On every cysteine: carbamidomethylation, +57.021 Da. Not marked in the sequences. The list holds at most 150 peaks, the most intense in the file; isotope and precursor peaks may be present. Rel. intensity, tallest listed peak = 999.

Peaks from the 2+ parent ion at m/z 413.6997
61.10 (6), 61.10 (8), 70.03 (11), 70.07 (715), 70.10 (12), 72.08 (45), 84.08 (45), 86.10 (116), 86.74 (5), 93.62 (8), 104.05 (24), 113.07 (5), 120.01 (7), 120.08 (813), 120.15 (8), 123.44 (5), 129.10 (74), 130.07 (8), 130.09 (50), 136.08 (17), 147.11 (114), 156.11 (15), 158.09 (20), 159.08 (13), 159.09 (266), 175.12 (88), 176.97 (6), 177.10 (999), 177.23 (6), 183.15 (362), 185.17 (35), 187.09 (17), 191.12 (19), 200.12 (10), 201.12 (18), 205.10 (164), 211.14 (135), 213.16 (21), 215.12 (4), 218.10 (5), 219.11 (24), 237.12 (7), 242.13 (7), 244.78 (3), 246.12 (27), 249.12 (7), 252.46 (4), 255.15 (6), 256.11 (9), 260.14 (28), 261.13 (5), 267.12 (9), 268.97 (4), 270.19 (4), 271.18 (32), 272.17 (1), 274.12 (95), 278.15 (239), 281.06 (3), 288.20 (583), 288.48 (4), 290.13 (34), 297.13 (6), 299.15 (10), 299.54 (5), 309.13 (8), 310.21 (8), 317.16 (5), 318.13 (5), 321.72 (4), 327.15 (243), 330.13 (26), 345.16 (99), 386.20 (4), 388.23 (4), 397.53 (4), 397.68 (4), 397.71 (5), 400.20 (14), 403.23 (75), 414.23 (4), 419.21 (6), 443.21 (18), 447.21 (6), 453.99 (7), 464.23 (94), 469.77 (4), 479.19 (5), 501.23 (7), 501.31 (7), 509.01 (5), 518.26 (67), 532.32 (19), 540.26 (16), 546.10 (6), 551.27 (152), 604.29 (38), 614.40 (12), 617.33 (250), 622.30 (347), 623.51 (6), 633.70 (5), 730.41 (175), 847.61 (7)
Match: GFASWMK (confident, 99%)
Elemental formula: C39H55N9O9S
Theoretical neutral mass: 825.3843 Da
Precursor error: +0.6 ppm
Source protein: Ferritin (ftnA, A0A0B7GY71)
Marked peaks: Imm-K-NH3 = 84.08; Imm-M = 104.05; Imm-F = 120.08; y1-H2O+ = 129.10; y1-NH3+ = 130.09; y1+ = 147.11; AS internal = 159.08; Imm-W = 159.09; a2+ = 177.10; b2-H2O+ = 187.09; FA-CO internal = 191.12; b2+ = 205.10; FA internal = 219.11; SW-CO internal = 246.12; SW-H2O internal = 256.11; y2-H2O+ = 260.14; y2-NH3+ = 261.13; SW internal = 274.12; y2+ = 278.15; WM-CO internal = 290.13; WM internal = 318.13; b4-H2O+ = 345.16; y3-NH3+ = 447.21; y3+ = 464.23; y4+ = 551.27; y5-H2O+ = 604.29; y5+ = 622.30

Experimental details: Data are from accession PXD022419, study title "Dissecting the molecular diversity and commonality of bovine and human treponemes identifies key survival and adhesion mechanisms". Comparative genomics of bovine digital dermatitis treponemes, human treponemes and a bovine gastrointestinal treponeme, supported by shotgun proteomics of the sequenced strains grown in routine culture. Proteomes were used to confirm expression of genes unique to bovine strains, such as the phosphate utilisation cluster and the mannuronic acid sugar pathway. Sample conditions: organism: Treponema phagedenis; material: cell pellet. Protease: trypsin. Instrument of acquisition: Q Exactive.